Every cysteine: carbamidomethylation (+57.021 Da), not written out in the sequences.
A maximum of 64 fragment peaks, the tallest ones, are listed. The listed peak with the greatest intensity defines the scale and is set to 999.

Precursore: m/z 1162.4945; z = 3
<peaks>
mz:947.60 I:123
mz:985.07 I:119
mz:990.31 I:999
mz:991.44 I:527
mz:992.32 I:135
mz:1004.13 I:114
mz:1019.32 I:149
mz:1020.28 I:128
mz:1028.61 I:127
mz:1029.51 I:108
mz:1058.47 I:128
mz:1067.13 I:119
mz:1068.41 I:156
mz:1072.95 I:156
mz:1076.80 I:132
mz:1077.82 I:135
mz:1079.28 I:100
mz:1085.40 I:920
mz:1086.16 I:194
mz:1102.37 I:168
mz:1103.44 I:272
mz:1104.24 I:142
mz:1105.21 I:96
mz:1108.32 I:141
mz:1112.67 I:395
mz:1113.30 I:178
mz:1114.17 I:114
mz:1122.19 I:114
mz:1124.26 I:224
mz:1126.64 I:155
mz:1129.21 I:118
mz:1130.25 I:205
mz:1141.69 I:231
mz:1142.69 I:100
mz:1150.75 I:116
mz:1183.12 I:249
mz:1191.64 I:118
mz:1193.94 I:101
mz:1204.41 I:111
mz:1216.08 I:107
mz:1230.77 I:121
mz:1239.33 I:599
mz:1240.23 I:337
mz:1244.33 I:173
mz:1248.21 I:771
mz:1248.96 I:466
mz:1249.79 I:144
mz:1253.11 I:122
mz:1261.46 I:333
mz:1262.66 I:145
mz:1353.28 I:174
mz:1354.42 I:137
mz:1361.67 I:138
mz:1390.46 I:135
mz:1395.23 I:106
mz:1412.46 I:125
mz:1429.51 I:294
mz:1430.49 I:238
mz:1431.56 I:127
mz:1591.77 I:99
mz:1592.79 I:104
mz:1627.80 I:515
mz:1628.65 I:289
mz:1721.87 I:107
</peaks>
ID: CAPGYFHFPLCQLCGCSPAGTLPEGCDEAGR isolated at M+1
ID confidence: high
Monoisotopic mass: 3483.4563 Da | Explained intensity: 43% | Protein: Laminin subunit alpha-5 (LAMA5, O15230) | Position in protein: 574-604 | Organism: Homo sapiens | Order not fixed by the main ion series: C1-F6, H7-F8, P9-Q12, C14-C16, G20-T21, P23-R31
Ions assigned: 990.31 [y9], 1103.44 [y10 +L], 1261.46 [y12 +GT], 1429.51 [y14 +PA], 947.60 [y18++], 1004.13 [y19++ +L], 1253.11 [y23++], 1395.23 [y25++ +HF], 985.07 [b16++], 1028.61 [b17++ +S], 1076.80 [b18++ +P], 1112.67 [b19++ +A], 1191.64 [b21++ +GT], 1248.21 [b22++ +L], 1085.40 [y29+++ or y10-H2O], 1204.41 [y11 or y22++], 1591.77 [b28++ or b13], 991.44 [y9 isotope], 1430.49 [y14 isotope]

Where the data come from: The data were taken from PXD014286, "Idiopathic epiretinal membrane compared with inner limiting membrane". Organism of origin: Homo sapiens. Experimental condition: material: epiretinal membrane; clinical group: idiopathic epiretinal membrane. The peptides result from digestion with trypsin. Instrument = Orbitrap Fusion; fragmentation = CID. MS2 resolution: low (0.5 m/z tolerance).